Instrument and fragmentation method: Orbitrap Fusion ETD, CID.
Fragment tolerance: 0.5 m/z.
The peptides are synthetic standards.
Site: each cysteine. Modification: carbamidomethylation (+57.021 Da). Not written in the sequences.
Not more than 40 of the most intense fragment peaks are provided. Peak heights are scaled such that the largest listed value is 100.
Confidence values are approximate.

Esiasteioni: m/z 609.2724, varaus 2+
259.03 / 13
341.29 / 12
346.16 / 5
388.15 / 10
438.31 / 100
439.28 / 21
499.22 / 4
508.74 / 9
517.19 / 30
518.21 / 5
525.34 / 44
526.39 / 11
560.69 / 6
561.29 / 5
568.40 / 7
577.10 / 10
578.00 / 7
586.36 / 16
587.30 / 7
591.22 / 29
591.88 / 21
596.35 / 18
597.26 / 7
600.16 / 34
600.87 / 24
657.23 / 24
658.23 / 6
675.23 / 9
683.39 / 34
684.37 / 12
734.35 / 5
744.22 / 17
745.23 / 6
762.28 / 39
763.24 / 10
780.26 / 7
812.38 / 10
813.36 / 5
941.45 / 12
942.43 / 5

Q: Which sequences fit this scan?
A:
1) EM[+15.9949]EESASPPPK: very strong, 99%

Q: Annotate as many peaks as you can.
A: 259.03 -> b2-H2O+, 341.29 -> y3+, 388.15 -> b3-H2O+, 438.31 -> y4+, 439.28 -> y4+ 13C, 517.19 -> b4-H2O+, 525.34 -> y5+, 526.39 -> y5+ 13C, 596.35 -> y6+, 597.26 -> y6+ 13C, 600.16 -> precursor-H2O++, 675.23 -> b6-H2O+, 683.39 -> y7+, 684.37 -> y7+ 13C, 762.28 -> b7-H2O+, 763.24 -> b7-H2O+ 13C, 780.26 -> b7+, 812.38 -> y8+, 813.36 -> y8+ 13C, 941.45 -> y9+, 942.43 -> y9+ 13C

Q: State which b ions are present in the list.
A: b7.